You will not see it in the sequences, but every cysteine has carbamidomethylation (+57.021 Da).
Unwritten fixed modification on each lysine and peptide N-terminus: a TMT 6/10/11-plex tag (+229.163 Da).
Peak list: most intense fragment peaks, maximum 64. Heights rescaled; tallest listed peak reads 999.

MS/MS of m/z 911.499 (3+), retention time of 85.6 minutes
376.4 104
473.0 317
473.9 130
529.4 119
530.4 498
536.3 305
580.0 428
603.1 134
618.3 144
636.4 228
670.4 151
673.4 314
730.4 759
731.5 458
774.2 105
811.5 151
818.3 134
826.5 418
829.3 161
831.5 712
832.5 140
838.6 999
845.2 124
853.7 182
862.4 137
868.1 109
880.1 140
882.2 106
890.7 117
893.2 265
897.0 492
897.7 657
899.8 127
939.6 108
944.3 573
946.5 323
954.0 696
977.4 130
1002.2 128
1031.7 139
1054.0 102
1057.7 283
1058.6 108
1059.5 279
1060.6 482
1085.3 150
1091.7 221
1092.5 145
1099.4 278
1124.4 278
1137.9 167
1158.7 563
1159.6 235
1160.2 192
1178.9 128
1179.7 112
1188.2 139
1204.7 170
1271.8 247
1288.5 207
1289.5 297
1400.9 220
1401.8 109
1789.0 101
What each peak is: 838.6 b12²⁺, 730.4 y4, 831.5 y5, 944.3 y6, 1158.7 b8, 530.4 b7²⁺, 580.0 b8²⁺, 946.5 b6, 473.0 y6²⁺, 673.4 y3, 536.3 y2, 1057.7 y7, 1059.5 b7, 1099.4 b17²⁺, 1271.8 b9, 1159.6 b8 13C, 636.4 b9²⁺, 1400.9 b10, 1204.7 y8, 618.3 b3, 832.5 y5 13C, 603.1 y8²⁺, 1178.9 y18-H2O²⁺ or b18²⁺, 529.4 y7²⁺, 1401.8 b10 13C, 1058.6 y7 13C, 376.4 y1, 1789.0 b13
Best match: EQMISQLVLEQFLLTGHCK (99%)
Modifications: only the fixed ones
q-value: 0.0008
Observed mass: 2731.475 Da
Stretches of unproven order: E1-M3, I4-Q6

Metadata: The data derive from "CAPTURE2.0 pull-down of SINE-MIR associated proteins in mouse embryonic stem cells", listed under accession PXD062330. The biological source of the sample is Mus musculus. The sample: strain: embryonic stem cells; material: cells; extract: CAPTURE2.0 biotin pull-down (biotinylated dCas9 with MIR-targeting sgRNAs). The protease used was trypsin. Fragmentation: CID; instrument: Orbitrap Eclipse. Expect fragment mass errors of up to 0.5 m/z.